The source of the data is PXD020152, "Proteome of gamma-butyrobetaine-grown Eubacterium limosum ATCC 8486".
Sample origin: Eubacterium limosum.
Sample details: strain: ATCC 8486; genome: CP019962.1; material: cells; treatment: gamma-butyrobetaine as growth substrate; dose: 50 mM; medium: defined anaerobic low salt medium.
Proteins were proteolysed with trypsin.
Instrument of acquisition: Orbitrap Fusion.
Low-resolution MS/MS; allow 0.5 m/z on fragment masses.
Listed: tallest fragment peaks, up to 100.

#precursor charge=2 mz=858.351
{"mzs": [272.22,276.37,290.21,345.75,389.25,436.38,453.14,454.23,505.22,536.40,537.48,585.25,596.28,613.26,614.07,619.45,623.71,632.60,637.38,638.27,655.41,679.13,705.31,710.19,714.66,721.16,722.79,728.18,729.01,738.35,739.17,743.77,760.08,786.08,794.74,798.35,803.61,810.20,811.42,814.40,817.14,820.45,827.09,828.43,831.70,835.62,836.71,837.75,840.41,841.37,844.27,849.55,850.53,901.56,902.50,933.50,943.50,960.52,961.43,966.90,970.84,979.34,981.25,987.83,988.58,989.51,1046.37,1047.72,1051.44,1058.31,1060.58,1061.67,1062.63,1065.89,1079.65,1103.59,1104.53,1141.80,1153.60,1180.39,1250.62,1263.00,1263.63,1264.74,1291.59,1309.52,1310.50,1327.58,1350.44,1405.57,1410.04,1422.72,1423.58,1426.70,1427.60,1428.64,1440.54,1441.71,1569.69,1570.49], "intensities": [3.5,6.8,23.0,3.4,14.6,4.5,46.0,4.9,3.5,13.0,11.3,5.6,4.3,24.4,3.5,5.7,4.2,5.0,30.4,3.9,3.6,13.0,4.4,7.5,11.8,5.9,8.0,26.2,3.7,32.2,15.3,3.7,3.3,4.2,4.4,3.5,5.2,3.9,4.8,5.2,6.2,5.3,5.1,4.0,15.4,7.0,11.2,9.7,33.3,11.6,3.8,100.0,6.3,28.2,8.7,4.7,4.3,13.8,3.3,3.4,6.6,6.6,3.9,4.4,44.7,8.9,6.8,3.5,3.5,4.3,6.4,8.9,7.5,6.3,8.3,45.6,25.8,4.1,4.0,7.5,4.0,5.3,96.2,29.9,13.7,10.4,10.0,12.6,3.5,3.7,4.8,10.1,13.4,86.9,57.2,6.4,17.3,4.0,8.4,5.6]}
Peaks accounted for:
- 849.55: precursor-H2O 2+
- 1263.63: y10
- 1426.70: y11
- 1427.60: y11 isotope
- 453.14: b3
- 1103.59: y9
- 988.58: y8
- 738.35: y6
- 637.38: y5
- 1264.74: y10 isotope
- 901.56: y7
- 728.18: b5
- 1104.53: y9 isotope
- 613.26: b4
- 290.21: b2
- 1440.54: b11
- 739.17: y6 isotope
- 389.25: y3
- 536.40: y4
- 1327.58: b10
- 1309.52: b10-H2O
- 1310.50: b10-H2O isotope
- 989.51: y8 isotope
- 902.50: y7 isotope
- 1569.69: b12
- 1180.39: b9
- 710.19: b5-H2O
- 619.45: y5-H2O
- 1570.49: b12 isotope
- 585.25: a4
- 454.23: b3 isotope
- 1441.71: b11 isotope
- 638.27: y5 isotope
- 729.01: b5 isotope
- 1051.44: a8
- 614.07: b4 isotope
- 272.22: b2-H2O
Proposed peptide: C(+57.02)EYC(+57.02)DSYTTFIEK - 99%
Chemical formula: C74H106N16O27S2
Bond coverage: 11 of 12
From protein: Aspartate carbamoyltransferase regulatory subunit (B2M23_05790, A0AAC9W2N8)
Species: Eubacterium limosum
Observed mass: 1714.687 Da